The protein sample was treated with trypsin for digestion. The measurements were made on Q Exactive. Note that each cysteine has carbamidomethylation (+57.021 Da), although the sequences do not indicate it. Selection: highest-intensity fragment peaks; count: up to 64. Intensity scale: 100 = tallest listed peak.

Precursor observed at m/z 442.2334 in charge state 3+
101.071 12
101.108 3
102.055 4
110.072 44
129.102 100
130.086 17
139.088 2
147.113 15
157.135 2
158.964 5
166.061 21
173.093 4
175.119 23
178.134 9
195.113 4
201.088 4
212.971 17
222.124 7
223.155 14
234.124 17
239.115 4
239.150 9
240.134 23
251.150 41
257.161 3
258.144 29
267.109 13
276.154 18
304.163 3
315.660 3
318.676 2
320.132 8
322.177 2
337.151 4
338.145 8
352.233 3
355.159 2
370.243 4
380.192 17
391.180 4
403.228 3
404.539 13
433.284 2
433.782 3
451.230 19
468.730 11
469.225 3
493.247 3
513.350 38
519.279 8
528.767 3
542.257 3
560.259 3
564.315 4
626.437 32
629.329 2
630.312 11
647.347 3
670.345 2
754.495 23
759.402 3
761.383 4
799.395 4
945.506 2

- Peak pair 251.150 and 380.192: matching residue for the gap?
  The difference is 129.042, which corresponds to glutamate (E), residue mass 129.043.

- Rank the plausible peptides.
  #1 LHEALNQKDEK [99%]

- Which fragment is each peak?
  * 147.11 = y1
* 276.15 = y2
* 391.18 = y3
* 519.28 = y4
* 647.35 = y5
* 761.38 = y6
* 945.51 = y8
* 404.54 = y10+++
* 251.15 = b2
* 380.19 = b3
* 451.23 = b4
* 564.32 = b5
* 129.10 = y1-H2O
* 130.09 = y1-NH3
* 258.14 = y2-H2O
* 629.33 = y5-H2O
* 630.31 = y5-NH3
* 315.66 = y5-NH3++
* 528.77 = y9-H2O++
* 223.16 = a2
* 338.15 = int HEA
* 101.07 = Q immonium
* 101.11 = K immonium
* 102.06 = E immonium
* 110.07 = H immonium